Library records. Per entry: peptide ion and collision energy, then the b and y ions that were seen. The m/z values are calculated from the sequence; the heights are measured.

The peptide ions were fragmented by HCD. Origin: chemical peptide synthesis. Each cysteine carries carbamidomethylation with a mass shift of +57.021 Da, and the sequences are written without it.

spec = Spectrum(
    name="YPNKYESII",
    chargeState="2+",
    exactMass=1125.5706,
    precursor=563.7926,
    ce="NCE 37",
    msms={132.10: (1000, "y1"), 245.19: (238, "y2"), 261.12: (429, "b2"), 375.17: (181, "b3"), 503.26: (569, "b4"), 666.32: (208, "b5"), 752.42: (80, "y6"), 795.37: (247, "b6"), 866.46: (66, "y7"), 882.40: (543, "b7"), 963.51: (62, "y8"), 995.48: (82, "b8")}
)

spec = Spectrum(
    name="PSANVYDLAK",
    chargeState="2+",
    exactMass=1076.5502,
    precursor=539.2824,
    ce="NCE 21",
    msms={147.11: (119, "y1"), 185.09: (420, "b2"), 218.15: (121, "y2"), 256.13: (159, "b3"), 331.23: (225, "y3"), 370.17: (182, "b4"), 446.26: (95, "y4"), 469.24: (248, "b5"), 609.32: (565, "y5"), 632.30: (36, "b6"), 708.39: (205, "y6"), 747.33: (327, "b7"), 822.44: (377, "y7"), 860.41: (52, "b8"), 893.47: (855, "y8"), 931.45: (99, "b9"), 980.50: (1000, "y9")}
)

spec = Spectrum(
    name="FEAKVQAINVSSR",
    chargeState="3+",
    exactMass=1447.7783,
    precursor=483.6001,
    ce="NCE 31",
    msms={175.12: (65, "y1"), 224.63: (12, "y4++"), 262.15: (46, "y2"), 277.12: (221, "b2"), 281.65: (9, "y5++"), 338.19: (23, "y6++"), 348.16: (40, "b3"), 349.18: (424, "y3"), 352.19: (24, "b6++"), 373.71: (52, "y7++"), 387.71: (97, "b7++"), 437.74: (3, "y8++"), 444.25: (12, "b8++"), 448.25: (297, "y4"), 476.25: (20, "b4"), 487.27: (6, "y9++"), 501.27: (11, "b9++"), 550.81: (5, "b10++"), 551.32: (92, "y10++"), 562.29: (1000, "y5"), 575.32: (35, "b5"), 586.84: (258, "y11++"), 651.36: (96, "y12++"), 675.38: (142, "y6"), 703.38: (48, "b6"), 746.42: (155, "y7"), 774.41: (290, "b7"), 874.47: (127, "y8"), 887.50: (26, "b8"), 973.54: (102, "y9"), 1001.54: (17, "b9")}
)

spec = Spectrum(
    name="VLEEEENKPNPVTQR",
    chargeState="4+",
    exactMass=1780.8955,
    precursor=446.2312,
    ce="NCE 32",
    msms={175.12: (757, "y1"), 213.16: (625, "b2"), 300.68: (216, "y5++"), 303.18: (443, "y2"), 404.23: (1000, "y3"), 600.35: (458, "y5"), 656.34: (282, "y11++"), 720.86: (146, "y12++"), 811.44: (791, "y7")}
)

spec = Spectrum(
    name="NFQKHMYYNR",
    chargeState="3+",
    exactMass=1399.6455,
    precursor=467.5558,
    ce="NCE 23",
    msms={175.12: (67, "y1"), 262.12: (82, "b2"), 328.17: (233, "b5++"), 373.67: (231, "y5++"), 393.69: (223, "b6++"), 442.20: (272, "y6++"), 452.23: (551, "y3"), 506.25: (270, "y7++"), 570.27: (1000, "y8++"), 615.29: (649, "y4"), 643.81: (879, "y9++"), 655.33: (85, "b5"), 746.33: (338, "y5")}
)

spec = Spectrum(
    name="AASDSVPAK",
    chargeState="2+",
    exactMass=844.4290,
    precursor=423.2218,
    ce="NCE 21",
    msms={143.08: (363, "b2"), 147.11: (188, "y1"), 218.15: (23, "y2"), 230.11: (57, "b3"), 315.20: (205, "y3"), 352.18: (87, "y7++"), 387.70: (69, "y8++"), 501.30: (156, "y5"), 616.33: (157, "y6"), 703.36: (1000, "y7"), 774.40: (94, "y8")}
)

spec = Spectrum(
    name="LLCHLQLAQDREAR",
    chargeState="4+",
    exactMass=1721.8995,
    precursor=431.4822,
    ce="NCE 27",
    msms={175.12: (15, "y1"), 227.18: (45, "b2"), 246.16: (69, "y2"), 262.64: (3, "b4++"), 266.15: (37, "y4++"), 319.18: (1, "b5++"), 320.17: (10, "y8+++"), 323.67: (4, "y5++"), 375.20: (6, "y3"), 383.21: (6, "b6++"), 387.21: (5, "b3"), 387.70: (16, "y6++"), 400.55: (3, "y10+++"), 423.21: (66, "y7++"), 439.75: (1, "b7++"), 446.24: (306, "y11+++"), 479.76: (144, "y8++"), 499.58: (1000, "y12+++"), 524.26: (24, "b4"), 531.30: (14, "y4"), 537.28: (583, "y13+++"), 543.79: (199, "y9++"), 596.81: (2, "b10++"), 600.33: (295, "y10++"), 637.35: (4, "b5"), 668.86: (188, "y11++"), 748.87: (22, "y12++"), 765.41: (5, "b6")}
)

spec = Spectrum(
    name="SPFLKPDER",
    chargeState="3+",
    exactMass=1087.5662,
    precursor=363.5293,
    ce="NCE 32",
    msms={175.12: (158, "y1"), 185.09: (95, "b2"), 258.62: (124, "y4++"), 304.16: (1000, "y2"), 322.67: (172, "y5++"), 332.16: (25, "b3"), 379.21: (39, "y6++"), 419.19: (121, "y3"), 445.24: (4, "b4"), 452.75: (157, "y7++"), 457.73: (7, "b8++"), 501.27: (6, "y8++"), 516.24: (984, "y4"), 644.34: (328, "y5"), 757.42: (112, "y6"), 904.49: (31, "y7")}
)

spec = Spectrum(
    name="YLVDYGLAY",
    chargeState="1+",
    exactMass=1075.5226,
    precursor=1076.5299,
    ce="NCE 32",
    msms={182.08: (60, "y1"), 253.12: (147, "y2"), 277.15: (1000, "b2"), 366.20: (28, "y3"), 376.22: (137, "b3"), 423.22: (23, "y4"), 491.25: (492, "b4"), 586.29: (43, "y5"), 654.31: (48, "b5"), 711.33: (197, "b6"), 824.42: (69, "b7"), 895.46: (32, "b8")}
)

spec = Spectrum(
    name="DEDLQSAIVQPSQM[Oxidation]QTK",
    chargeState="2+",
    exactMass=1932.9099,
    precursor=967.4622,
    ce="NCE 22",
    msms={147.11: (6, "y1"), 245.08: (16, "b2"), 248.16: (21, "y2"), 360.10: (117, "b3"), 376.22: (17, "y3"), 473.19: (91, "b4"), 523.25: (42, "y4"), 601.25: (107, "b5"), 651.31: (18, "y5"), 688.28: (83, "b6"), 731.37: (69, "y13++"), 738.35: (20, "y6"), 759.32: (189, "b7"), 787.91: (30, "y14++"), 835.40: (1000, "y7"), 845.43: (17, "y15++"), 872.40: (333, "b8"), 963.46: (447, "y8"), 971.47: (305, "b9"), 1062.52: (517, "y9"), 1099.53: (176, "b10"), 1175.61: (281, "y10"), 1246.65: (108, "y11"), 1333.68: (214, "y12"), 1411.67: (3, "b13"), 1461.74: (51, "y13"), 1558.71: (3, "b14"), 1686.76: (5, "b15"), 1787.81: (9, "b16")}
)

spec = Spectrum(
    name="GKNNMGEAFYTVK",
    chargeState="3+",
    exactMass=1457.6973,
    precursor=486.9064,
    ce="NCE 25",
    msms={147.11: (162, "y1"), 186.12: (100, "b2"), 207.61: (4, "b4++"), 246.18: (109, "y2"), 255.65: (39, "y4++"), 273.13: (64, "b5++"), 300.17: (19, "b3"), 301.64: (38, "b6++"), 329.18: (236, "y5++"), 347.23: (322, "y3"), 364.70: (144, "y6++"), 366.16: (91, "b7++"), 401.68: (66, "b8++"), 414.21: (199, "b4"), 429.22: (9, "y7++"), 457.73: (11, "y8++"), 510.29: (911, "y4"), 523.25: (18, "y9++"), 545.25: (119, "b5"), 602.27: (134, "b6"), 607.27: (4, "b11++"), 637.30: (5, "y11++"), 657.36: (981, "y5"), 701.35: (6, "y12++"), 728.40: (1000, "y6"), 731.31: (255, "b7"), 802.35: (164, "b8"), 857.44: (272, "y7"), 914.46: (398, "y8"), 949.42: (29, "b9"), 1045.50: (5, "y9"), 1112.48: (3, "b10"), 1213.53: (5, "b11")}
)

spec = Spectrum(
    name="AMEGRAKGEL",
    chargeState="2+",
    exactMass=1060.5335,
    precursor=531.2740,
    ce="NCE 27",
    msms={132.10: (68, "y1"), 203.08: (421, "b2"), 261.14: (21, "y2"), 318.17: (78, "y3"), 332.13: (71, "b3"), 365.71: (135, "y7++"), 372.69: (32, "b7++"), 401.21: (64, "b8++"), 430.24: (291, "y8++"), 446.26: (55, "y4"), 465.73: (1000, "b9++"), 495.76: (486, "y9++"), 517.30: (38, "y5"), 545.25: (59, "b5"), 616.29: (58, "b6"), 673.40: (12, "y6"), 730.42: (270, "y7"), 744.38: (355, "b7"), 801.40: (90, "b8"), 859.46: (586, "y8"), 930.45: (49, "b9"), 990.50: (28, "y9")}
)

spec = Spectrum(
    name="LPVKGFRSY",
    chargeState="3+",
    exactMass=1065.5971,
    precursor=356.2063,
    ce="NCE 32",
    msms={182.08: (29, "y1"), 211.14: (16, "b2"), 269.11: (23, "y2"), 286.64: (4, "y4++"), 379.20: (225, "y6++"), 425.21: (68, "y3"), 428.74: (74, "y7++"), 477.26: (86, "y8++"), 572.28: (74, "y4"), 629.30: (935, "y5"), 757.40: (1000, "y6"), 856.47: (314, "y7")}
)